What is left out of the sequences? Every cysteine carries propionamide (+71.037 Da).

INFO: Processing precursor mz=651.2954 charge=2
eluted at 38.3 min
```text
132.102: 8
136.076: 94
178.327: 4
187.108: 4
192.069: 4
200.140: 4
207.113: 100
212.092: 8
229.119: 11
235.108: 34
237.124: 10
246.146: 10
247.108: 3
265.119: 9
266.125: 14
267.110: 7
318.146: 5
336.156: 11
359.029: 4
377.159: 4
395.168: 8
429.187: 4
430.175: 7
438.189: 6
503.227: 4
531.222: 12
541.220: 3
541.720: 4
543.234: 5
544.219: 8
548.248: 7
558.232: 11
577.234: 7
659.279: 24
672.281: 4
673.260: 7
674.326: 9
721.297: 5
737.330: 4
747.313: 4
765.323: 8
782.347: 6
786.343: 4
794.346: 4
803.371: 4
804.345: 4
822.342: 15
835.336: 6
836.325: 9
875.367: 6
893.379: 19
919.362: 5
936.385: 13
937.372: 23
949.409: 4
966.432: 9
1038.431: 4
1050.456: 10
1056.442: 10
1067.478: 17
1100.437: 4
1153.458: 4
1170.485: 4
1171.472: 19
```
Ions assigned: 132.102 -> y1; 246.146 -> y2; 674.326 -> y5; 803.371 -> y6; 966.432 -> y7; 1067.478 -> y8; 235.108 -> b2; 336.156 -> b3; 765.323 -> b6; 893.379 -> b7; 1056.442 -> b8; 1170.485 -> b9; 229.119 -> y2-NH3; 786.343 -> y6-NH3; 949.409 -> y7-NH3; 1050.456 -> y8-NH3; 318.146 -> b3-H2O; 747.313 -> b6-H2O; 875.367 -> b7-H2O; 438.189 -> b7-H2O^2; 1038.431 -> b8-H2O; 1153.458 -> b9-NH3; 577.234 -> b9-NH3^2; 207.113 -> a2; 737.330 -> a6; 237.124 -> internal YT-CO; 247.108 -> internal YT-H2O; 265.119 -> internal YT; 266.125 -> internal HQ; 267.110 -> internal EH; 377.159 -> internal EHQ-H2O; 395.168 -> internal EHQ; 429.187 -> internal HQY; 430.175 -> internal YEH; 531.222 -> internal TYEH; 543.234 -> internal HQYN; 558.232 -> internal YEHQ; 136.076 -> Imm-Y
Sequence: AYTYEHQYNL (99%)
PTMs: none
Molecular formula: C60H80N14O19
Precursor mass error: +2.9 ppm
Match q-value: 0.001
Precursor neutral mass: 1300.576 Da
Termini: one end was not made by the enzyme

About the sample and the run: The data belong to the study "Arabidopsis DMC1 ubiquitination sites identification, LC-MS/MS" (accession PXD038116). Sample details: organism: Arabidopsis thaliana; material: recombinant DMC1 protein purified from Escherichia coli; treatment: in vitro ubiquitination assay. enzyme=trypsin. The instrument was Orbitrap Fusion Lumos.